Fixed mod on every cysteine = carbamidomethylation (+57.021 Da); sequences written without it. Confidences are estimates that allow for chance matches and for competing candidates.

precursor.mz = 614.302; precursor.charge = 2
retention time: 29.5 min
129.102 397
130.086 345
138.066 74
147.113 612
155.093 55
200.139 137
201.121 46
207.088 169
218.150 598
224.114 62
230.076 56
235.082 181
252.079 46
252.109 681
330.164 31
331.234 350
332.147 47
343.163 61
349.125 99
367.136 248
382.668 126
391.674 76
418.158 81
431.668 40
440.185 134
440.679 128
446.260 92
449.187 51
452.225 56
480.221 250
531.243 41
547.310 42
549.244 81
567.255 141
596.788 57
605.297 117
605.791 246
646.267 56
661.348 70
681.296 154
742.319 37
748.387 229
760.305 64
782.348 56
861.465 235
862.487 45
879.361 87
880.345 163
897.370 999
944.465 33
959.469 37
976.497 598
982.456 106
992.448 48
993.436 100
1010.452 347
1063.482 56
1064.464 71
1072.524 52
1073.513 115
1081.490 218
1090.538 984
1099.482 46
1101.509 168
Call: HNDLSNTDLAK
Posterior probability: 99%
Molecular formula: C50H82N16O20
Matched intensity: 92%
Backbone bonds with an ion: 10 of 10
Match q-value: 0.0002
Precursor neutral mass: 1226.589 Da
Order taken from the database: none
Peaks accounted for:
129.102 397 y1-H2O
130.086 345 y1-NH3
138.066 74 ?
147.113 612 y1
155.093 55 ?
200.139 137 y2-H2O
201.121 46 y2-NH3
207.088 169 ?
218.150 598 y2
224.114 62 a2
230.076 56 int. ND
235.082 181 b2-NH3
252.079 46 ?
252.109 681 b2
330.164 31 int. TDL
331.234 350 y3
332.147 47 b6-H2O^2
343.163 61 int. NDL
349.125 99 b3-H2O
367.136 248 b3
382.668 126 b7-H2O^2
391.674 76 b7^2
418.158 81 int. SNTD
431.668 40 ?
440.185 134 b8-H2O^2
440.679 128 b8-NH3^2
446.260 92 y4
449.187 51 b8^2
452.225 56 a4
480.221 250 b4
531.243 41 ?
547.310 42 y5
549.244 81 b5-H2O
567.255 141 b5
596.788 57 ?
605.297 117 p-H2O^2
605.791 246 p-NH3^2
646.267 56 ?
661.348 70 y6
681.296 154 b6
742.319 37 ?
748.387 229 y7
760.305 64 ?
782.348 56 b7
861.465 235 y8
862.487 45 ?
879.361 87 b8-H2O
880.345 163 b8-NH3
897.370 999 b8
944.465 33 ?
959.469 37 y9-NH3
976.497 598 y9
982.456 106 a9
992.448 48 b9-H2O
993.436 100 b9-NH3
1010.452 347 b9
1063.482 56 b10-H2O
1064.464 71 b10-NH3
1072.524 52 y10-H2O
1073.513 115 y10-NH3
1081.490 218 b10
1090.538 984 y10
1099.482 46 ?
1101.509 168 ?

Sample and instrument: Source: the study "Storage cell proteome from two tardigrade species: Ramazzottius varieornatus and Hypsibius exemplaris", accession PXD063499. The study's record names Ramazzottius varieornatus and Hypsibius exemplaris. Conditions of this sample: material: storage cells; treatment: starved 48 h. Digestion was done with trypsin. Note that the data were acquired on Orbitrap Exploris 480 with HCD fragmentation.